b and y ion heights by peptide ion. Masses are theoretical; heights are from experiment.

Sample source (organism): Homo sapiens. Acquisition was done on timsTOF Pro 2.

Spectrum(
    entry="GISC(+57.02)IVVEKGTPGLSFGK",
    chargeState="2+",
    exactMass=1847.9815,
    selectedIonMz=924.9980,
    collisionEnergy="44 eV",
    ms2=[
    (258.145,999,"b3+"),
    (351.203,979,"y3+"),
    (418.175,592,"b4+"),
    (438.235,355,"y4+"),
    (531.260,677,"b5+"),
    (630.328,204,"b6+"),
    (705.393,506,"y7+"),
    (729.396,66,"b7+"),
    (806.441,348,"y8+"),
    (858.439,572,"b8+"),
    (863.462,519,"y9+"),
    (1120.600,230,"y11+"),
    (1144.603,618,"b11+"),
    (1219.668,394,"y12+"),
    (1318.737,762,"y13+"),
    (1431.821,460,"y14+")
]
)

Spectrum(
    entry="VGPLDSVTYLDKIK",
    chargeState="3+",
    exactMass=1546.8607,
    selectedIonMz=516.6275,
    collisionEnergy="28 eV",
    ms2=[
    (367.234,807,"b4+"),
    (388.292,999,"y3+"),
    (503.319,743,"y4+"),
    (616.403,735,"y5+"),
    (696.393,799,"y12++"),
    (724.903,967,"y13++"),
    (779.466,927,"y6+"),
    (880.514,583,"y7+"),
    (1066.614,464,"y9+"),
    (1181.641,519,"y10+")
]
)

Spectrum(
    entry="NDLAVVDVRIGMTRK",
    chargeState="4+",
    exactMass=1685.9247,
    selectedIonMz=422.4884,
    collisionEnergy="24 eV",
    ms2=[
    (343.161,645,"b3+"),
    (414.198,514,"b4+"),
    (431.258,999,"y7++"),
    (480.792,697,"y8++"),
    (538.306,748,"y9++"),
    (587.840,514,"y10++"),
    (592.324,565,"y5+"),
    (637.374,748,"y11++"),
    (672.893,639,"y12++")
]
)